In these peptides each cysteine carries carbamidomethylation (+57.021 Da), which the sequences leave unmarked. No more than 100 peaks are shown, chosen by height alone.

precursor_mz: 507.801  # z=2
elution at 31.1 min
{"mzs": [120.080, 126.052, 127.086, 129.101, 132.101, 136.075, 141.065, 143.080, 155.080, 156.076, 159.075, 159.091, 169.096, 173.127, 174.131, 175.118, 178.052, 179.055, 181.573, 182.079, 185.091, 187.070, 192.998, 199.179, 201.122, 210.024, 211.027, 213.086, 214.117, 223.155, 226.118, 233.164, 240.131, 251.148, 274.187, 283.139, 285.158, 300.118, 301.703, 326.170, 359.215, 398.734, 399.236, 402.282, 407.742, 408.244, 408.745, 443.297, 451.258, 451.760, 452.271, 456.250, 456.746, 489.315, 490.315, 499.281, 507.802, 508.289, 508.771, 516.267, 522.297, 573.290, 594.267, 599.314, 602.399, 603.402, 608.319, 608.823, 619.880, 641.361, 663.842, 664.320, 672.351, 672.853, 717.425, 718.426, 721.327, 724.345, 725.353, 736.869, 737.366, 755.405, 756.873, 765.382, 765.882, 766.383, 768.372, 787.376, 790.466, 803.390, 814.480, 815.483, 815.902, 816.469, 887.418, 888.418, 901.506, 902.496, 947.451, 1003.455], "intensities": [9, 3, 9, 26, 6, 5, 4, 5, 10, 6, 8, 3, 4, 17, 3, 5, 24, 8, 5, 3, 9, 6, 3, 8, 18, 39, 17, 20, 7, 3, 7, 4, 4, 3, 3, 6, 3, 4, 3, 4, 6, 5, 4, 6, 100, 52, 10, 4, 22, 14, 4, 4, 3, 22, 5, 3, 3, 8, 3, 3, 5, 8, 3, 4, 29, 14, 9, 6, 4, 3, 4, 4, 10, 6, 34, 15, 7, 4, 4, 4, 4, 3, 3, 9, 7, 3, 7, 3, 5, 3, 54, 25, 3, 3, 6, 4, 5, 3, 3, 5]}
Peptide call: LSPDLSKVR
Est. probability: 0.99
Calculated monoisotopic mass: 1013.5869 Da | Explained intensity: 54% | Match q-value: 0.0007 | Protein match: Serine/threonine-protein kinase B-raf (BRAF, P15056) | Protein positions: 674-682 | Protein's organism: Homo sapiens | Precursor neutral mass: 1013.587 Da | Peptide ends: one end was not made by the enzyme | Residues whose order the peaks leave open: none
Marked peaks:
173.127 a(2)
174.131 a(2) isotope
175.118 y(1)
185.091 int(SP)
201.122 b(2)
213.086 int(PD)
274.187 y(2)
300.118 int(SPD)
301.703 y(5)(2+)
326.170 int(PDL)
359.215 y(6)(2+)
398.734 y(7)-18(2+)
399.236 y(7)-18(2+) isotope
402.282 y(3)
407.742 y(7)(2+)
408.244 y(7)(2+) isotope
408.745 y(7)(2+) 2nd isotope
451.258 y(8)(2+)
451.760 y(8)(2+) isotope
489.315 y(4)
490.315 y(4) isotope
499.281 prec-17(2+)
507.802 prec(2+)
602.399 y(5)
603.402 y(5) isotope
717.425 y(6)
718.426 y(6) isotope
814.480 y(7)
815.483 y(7) isotope
901.506 y(8)

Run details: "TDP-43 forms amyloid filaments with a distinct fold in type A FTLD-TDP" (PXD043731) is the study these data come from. Biological source: Homo sapiens. Peptides were produced with chymotrypsin as the protease. Setup: Orbitrap Eclipse, HCD.